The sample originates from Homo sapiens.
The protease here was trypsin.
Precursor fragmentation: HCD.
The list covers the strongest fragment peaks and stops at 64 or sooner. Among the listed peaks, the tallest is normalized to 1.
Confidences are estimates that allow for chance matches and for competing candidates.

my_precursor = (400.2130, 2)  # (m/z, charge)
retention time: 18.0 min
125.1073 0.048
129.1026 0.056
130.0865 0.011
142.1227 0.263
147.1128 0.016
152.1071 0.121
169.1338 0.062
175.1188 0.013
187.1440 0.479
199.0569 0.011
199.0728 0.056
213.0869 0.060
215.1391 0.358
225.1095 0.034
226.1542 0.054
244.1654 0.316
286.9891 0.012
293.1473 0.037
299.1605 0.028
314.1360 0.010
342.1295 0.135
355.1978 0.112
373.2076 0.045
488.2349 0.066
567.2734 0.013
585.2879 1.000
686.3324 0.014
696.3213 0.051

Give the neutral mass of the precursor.
Evaluating 2 × (m/z − 1.00728) gives 798.411 Da.

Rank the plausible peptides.
LTPDEPK
Assignment confidence: 99%

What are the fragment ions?
y1 (147.1128) | y2 (244.1654) | y3 (373.2076) | y4 (488.2349) | y5 (585.2879) | y5²⁺ (293.1473) | y6 (686.3324) | b2 (215.1391) | y1-H2O (129.1026) | y1-NH3 (130.0865) | y2-H2O (226.1542) | y3-H2O (355.1978) | y5-H2O (567.2734) | a2 (187.1440) | PD internal (213.0869) | TPD internal (314.1360) | PDE internal (342.1295)

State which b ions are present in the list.
b2.

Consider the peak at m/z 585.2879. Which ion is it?
For m/z 585.2879, the assignment is y5: the last 5 residues (PDEPK), charge 1+.